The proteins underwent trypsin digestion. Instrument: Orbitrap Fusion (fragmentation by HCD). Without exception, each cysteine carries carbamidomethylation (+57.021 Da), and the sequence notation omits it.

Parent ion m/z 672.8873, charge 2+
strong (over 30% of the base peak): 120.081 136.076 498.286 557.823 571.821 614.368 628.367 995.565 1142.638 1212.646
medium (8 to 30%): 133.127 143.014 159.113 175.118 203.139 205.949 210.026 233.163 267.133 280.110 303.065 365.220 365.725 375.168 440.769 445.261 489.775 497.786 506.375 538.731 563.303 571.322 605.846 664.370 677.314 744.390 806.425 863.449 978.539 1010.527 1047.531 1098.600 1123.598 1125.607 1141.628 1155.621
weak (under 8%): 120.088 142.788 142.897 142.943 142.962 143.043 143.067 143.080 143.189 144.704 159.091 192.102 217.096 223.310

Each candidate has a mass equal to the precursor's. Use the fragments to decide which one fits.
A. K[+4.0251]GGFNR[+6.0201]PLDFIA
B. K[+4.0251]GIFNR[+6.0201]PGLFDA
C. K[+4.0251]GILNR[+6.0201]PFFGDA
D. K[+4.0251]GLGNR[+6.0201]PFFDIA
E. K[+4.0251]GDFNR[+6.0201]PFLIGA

A, K[+4.0251]GGFNR[+6.0201]PLDFIA.

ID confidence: almost certain
Peak assignments:
120.081,imm F
203.139,y2
440.769,b8^2+
489.775,b9-NH3^2+
498.286,b9^2+
563.303,b10-NH3^2+
571.821,b10^2+
628.367,b11^2+
664.370,prec-NH3^2+
978.539,b9-NH3
995.565,b9
1098.600,y9
1125.607,b10-NH3
1142.638,b10
1155.621,y10
1212.646,y11